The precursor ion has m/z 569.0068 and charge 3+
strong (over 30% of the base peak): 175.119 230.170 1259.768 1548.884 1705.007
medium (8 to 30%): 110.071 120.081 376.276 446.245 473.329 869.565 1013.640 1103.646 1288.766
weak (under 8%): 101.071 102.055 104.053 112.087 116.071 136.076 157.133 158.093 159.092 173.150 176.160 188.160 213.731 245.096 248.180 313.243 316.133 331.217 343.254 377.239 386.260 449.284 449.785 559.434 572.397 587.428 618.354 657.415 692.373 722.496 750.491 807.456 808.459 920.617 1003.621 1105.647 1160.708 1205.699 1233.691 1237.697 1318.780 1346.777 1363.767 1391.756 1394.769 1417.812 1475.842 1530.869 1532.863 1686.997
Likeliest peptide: [+229.1629]-TDPLK[+229.1629]FQIER [very strong]
Modifications: a TMT 6/10/11-plex tag on the N-terminus and a TMT 6/10/11-plex tag on K5 | Chemical formula: C72[13C]8H131N17[15N]2O21 | Cleavages seen: 6 of 9 | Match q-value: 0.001 | Protein match: Large ribosomal subunit protein bL19m (MRPL19, P49406) | Location: 87-96 | Protein's organism: Homo sapiens | Residues the ladder does not order: P3-K5, I8-E9
Ions assigned: 175.119 is y1 +R, 692.373 is y5, 1259.768 is y8 +PLK[+229.1629], 331.217 is b1 +[+229.1629]-T, 446.245 is b2 +D, 1013.640 is b5 +PLK[+229.1629], 1160.708 is b6 +F, 1288.766 is b7 +Q, 158.093 is y1-NH3, 1705.007 is prec, 101.071 is imm Q, 102.055 is imm E, 112.087 is imm R-NH3, 120.081 is imm F, 230.170 is whole tag

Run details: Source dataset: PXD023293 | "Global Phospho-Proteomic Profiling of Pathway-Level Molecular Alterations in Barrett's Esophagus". Material from Homo sapiens was analysed. Protease: trypsin. For these measurements the instrument was Q Exactive HF-X. Peaks come from MaxQuant's processed lists, in which most multiply charged fragments are given as 1+.